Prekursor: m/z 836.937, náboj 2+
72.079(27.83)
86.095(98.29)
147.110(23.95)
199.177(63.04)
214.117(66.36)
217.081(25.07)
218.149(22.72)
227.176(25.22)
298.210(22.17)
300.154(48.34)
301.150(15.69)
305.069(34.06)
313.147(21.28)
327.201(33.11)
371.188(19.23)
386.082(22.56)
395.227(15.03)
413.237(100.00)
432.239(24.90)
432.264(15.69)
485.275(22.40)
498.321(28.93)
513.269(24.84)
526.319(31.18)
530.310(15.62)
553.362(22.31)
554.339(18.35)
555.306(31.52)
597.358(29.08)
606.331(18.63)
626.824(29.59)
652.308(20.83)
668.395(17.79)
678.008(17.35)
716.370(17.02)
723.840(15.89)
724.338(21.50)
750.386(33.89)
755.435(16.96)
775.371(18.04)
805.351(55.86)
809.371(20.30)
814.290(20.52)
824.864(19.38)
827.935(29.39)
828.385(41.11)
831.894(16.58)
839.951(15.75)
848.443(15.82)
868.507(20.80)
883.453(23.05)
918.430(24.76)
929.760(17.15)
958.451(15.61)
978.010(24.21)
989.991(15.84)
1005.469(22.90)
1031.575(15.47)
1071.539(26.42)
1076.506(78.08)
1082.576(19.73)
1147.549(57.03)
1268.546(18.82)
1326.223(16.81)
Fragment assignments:
y1 +K: 147.110
y2 +A: 218.149
y4 +DV: 432.239
y7 +DEE: 805.351
y8 +I: 918.430
y9 +S: 1005.469
y10 +A: 1076.506
y11 +A: 1147.549
y14++ +ADI: 723.840
b2 +LL: 227.176
b3 +A: 298.210
b4 +D: 413.237
b5 +I: 526.319
b6 +A: 597.358
b7 +A: 668.395
b8 +S: 755.435
b9 +I: 868.507
b4-H2O: 395.227
a2: 199.177
p-H2O++: 827.935
int(LAD): 300.154
int(ADIA): 371.188
imm. V: 72.079
imm. L/I: 86.095
y14++ isotope: 724.338
Likeliest peptide: LLADIAASIDEEDVAK
Match confidence: 0.99
Modifications: none
Elemental formula: C72H121N17O28
Calculated mass: 1671.8567 Da
Matched intensity: 50%
Cleavages seen: 11 of 15
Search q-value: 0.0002
Measured neutral mass: 1671.859 Da
Residues the ladder does not order: D10-E12, D13-V14

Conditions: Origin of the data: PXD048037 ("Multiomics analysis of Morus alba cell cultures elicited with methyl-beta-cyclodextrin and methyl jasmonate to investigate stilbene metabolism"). Sample: Morus alba. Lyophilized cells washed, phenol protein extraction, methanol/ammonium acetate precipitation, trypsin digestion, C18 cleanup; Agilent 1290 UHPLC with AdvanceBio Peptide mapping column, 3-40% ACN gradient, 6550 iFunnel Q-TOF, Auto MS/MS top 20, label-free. Digested with trypsin. Data were collected with CID fragmentation on 6550 iFunnel Q-TOF LC/MS.